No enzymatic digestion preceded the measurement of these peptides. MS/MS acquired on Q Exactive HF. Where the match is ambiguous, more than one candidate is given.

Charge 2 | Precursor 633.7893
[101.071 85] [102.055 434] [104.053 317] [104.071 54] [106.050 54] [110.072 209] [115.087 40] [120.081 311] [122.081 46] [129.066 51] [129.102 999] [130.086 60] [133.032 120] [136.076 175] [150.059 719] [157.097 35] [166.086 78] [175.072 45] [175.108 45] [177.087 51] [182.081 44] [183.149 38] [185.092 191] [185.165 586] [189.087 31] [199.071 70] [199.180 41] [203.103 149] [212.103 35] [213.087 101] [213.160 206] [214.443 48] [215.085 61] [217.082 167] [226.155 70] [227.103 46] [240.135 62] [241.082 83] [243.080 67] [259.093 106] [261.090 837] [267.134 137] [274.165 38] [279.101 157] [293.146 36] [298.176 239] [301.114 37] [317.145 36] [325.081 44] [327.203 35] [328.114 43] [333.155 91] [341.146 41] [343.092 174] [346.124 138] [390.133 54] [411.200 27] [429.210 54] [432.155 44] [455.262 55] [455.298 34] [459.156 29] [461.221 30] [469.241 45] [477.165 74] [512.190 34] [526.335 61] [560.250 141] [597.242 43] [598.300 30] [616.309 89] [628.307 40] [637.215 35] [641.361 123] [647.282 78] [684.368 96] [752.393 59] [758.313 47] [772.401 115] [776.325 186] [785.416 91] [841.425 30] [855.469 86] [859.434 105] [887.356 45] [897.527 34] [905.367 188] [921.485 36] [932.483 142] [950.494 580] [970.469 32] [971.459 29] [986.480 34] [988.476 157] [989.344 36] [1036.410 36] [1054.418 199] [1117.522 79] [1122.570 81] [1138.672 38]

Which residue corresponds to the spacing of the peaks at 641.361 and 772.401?
Between the peaks lies a gap of 131.040, matching methionine (M), for which the residue mass is 131.040.

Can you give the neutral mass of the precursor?
Multiplying (m/z − 1.00728) by 2 gives a neutral mass of 1265.564 Da.

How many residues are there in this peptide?
Peptide length = 11 residues.

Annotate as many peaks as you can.
150.059 (y1 +M), 279.101 (y2 +E), 1054.418 (y9), 213.160 (b2 +VI), 455.298 (b4 +KN), 526.335 (b5 +A), 641.361 (b6 +D), 772.401 (b7 +M), 859.434 (b8 +S), 988.476 (b9 +E), 1117.522 (b10 +E), 261.090 (y2-H2O), 390.133 (y3-H2O), 477.165 (y4-H2O), 1036.410 (y9-H2O), 841.425 (b8-H2O), 970.469 (b9-H2O), 971.459 (b9-NH3), 185.165 (a2), 301.114 (NAD internal), 328.114 (SEE-H2O internal), 346.124 (SEE internal), 429.210 (KNAD internal), 432.155 (NADM internal), 102.055 (immonium E), 104.053 (immonium M)

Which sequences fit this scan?
VIKNADMSEEM
ID confidence: confident

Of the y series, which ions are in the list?
y1, y2 and y9.

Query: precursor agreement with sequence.
Error in ppm: +0.7 (calculated m/z 633.7889).